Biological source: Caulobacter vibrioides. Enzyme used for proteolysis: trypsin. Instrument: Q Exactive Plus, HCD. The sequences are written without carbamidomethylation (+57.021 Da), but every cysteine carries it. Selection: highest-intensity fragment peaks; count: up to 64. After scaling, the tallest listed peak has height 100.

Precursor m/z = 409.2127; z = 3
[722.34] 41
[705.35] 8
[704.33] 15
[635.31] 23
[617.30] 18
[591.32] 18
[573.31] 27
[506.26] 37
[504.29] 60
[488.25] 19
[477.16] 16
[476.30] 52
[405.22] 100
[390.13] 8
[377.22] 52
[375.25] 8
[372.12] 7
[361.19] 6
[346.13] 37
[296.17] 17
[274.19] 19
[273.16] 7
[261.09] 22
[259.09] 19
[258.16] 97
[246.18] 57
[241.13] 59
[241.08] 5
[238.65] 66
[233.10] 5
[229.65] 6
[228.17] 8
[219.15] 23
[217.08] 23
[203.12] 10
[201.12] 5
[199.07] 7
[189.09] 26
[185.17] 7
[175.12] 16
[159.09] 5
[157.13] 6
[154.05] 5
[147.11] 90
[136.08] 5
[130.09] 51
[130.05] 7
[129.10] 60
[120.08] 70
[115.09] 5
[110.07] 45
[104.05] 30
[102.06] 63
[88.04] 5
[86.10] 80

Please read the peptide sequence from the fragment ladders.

The 3+ precursor at m/z 409.2127 corresponds to a neutral mass of 1224.616 Da.

y series, read from the C-terminus, beginning at water plus a proton (19.018):
y1 147.11: +128.09 = K
y2 246.18: +99.07 = V
y3 377.22: +131.04 = M
y4 506.26: +129.04 = E
y5 635.31: +129.05 = E
y6 722.34: +87.03 = S
From the last y ion up to MH+: 503.28 = a gap (residues unknown)

From the N-terminus, the b series, with one proton (1.007) as its origin:
b2 258.16: +257.15 = possibly E + K, or R + T (order not shown)
b3 405.22: +147.06 = F
b4 504.29: +99.07 = V
b5 591.32: +87.03 = S

Result: (257.15 Da)FVSEEMVK, incomplete where a mass is shown.

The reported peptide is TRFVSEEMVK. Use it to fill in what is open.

Gap 257.15 -> TR (257.149)
The peptide's calculated mass is 1224.617 Da.

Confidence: confident
Peak identities: 102.06 imm(E), 104.05 imm(M), 120.08 imm(F), 129.10 y1-H2O, 130.09 y1-NH3, 147.11 y1, 189.09 internal-SE-CO, 199.07 internal-SE-H2O, 217.08 internal-SE, 228.17 y2-H2O, 233.10 internal-EM-CO, 241.13 b2-NH3, 246.18 y2, 258.16 b2, 259.09 internal-EE, 261.09 internal-EM, 296.17 b5++, 346.13 internal-SEE, 372.12 internal-EEM-H2O, 377.22 y3, 390.13 internal-EEM, 405.22 b3, 476.30 a4, 477.16 internal-SEEM, 488.25 y4-H2O, 504.29 b4, 506.26 y4, 573.31 b5-H2O, 591.32 b5, 617.30 y5-H2O, 635.31 y5, 704.33 y6-H2O, 722.34 y6